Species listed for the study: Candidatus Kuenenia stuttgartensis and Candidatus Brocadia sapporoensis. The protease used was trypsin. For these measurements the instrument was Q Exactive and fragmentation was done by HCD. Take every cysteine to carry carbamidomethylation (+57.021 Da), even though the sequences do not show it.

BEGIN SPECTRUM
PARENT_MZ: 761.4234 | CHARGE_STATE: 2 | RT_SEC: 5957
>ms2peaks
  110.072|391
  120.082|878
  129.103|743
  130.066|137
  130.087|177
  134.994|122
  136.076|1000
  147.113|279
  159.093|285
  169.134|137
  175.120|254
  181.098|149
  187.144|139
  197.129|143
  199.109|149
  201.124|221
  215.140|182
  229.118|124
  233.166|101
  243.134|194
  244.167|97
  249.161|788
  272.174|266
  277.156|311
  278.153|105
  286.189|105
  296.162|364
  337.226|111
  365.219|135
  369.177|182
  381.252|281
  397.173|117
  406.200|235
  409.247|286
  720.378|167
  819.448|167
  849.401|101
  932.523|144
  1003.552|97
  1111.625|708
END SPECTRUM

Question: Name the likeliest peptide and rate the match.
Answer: YIELAIVSAMNAVK (prob. 0.99)

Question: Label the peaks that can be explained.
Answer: 136.076 Imm-Y, 249.161 a2+, 129.103 y1-H2O+, 277.156 b2+, 147.113 y1+, 406.200 b3+, 130.087 y1-NH3+, 720.378 y7+, 819.448 y8+, 932.523 y9+, 1003.552 y10+

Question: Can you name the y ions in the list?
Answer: y1, y7, y8, y9 and y10.

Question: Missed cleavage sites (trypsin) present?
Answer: None.

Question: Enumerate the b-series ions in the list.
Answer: b2 and b3.